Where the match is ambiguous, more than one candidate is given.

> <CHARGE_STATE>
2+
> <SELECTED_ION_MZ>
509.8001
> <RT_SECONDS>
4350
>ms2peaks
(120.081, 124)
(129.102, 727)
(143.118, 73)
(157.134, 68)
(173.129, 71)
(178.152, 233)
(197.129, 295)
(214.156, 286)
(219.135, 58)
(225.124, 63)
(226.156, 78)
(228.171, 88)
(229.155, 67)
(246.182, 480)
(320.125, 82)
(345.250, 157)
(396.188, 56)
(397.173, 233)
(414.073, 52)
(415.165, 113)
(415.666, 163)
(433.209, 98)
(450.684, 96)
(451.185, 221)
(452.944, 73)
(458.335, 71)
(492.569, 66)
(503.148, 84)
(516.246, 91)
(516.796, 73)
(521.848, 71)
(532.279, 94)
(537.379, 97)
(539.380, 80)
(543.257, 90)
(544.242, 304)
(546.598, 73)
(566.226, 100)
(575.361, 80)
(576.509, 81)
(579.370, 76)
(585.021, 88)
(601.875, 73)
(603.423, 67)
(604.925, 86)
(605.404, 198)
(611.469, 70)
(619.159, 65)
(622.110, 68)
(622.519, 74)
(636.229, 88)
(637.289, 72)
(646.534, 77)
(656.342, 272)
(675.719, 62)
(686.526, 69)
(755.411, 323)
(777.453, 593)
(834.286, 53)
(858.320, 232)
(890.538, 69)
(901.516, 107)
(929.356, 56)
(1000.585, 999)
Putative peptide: QIGDFLVKV, 99%
Modified residues: none
Calculated mass: 1017.5859 Da
Precursor mass error: -0.2 ppm
Explained intensity: 40%
Bonds covered: 7 of 8
Protein match: Histidine--tRNA ligase, cytoplasmic (HARS1, P12081)
Protein's organism: Homo sapiens
Stretches of unproven order: G3-D4
Ions assigned: 120.081 (F immonium), 214.156 (a2), 225.124 (b2-NH3), 228.171 (y2-H2O), 229.155 (y2-NH3), 246.182 (y2), 320.125 (internal GDF), 345.250 (y3), 396.188 (b4-H2O), 397.173 (b4-NH3), 433.209 (internal IGDF), 458.335 (y4), 543.257 (b5-H2O), 544.242 (b5-NH3), 605.404 (y5), 656.342 (b6-H2O), 755.411 (b7-H2O), 777.453 (y7), 890.538 (y8), 901.516 (b8)

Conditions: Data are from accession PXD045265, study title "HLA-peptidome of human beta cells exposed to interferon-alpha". Species sampled: Homo sapiens. Sample details: strain: ECN90 beta-cell line; material: pancreatic beta cells; treatment: interferon-alpha; fraction: odd HPLC fractions pool. No protease was added before measurement. MS instrument: Q Exactive HF.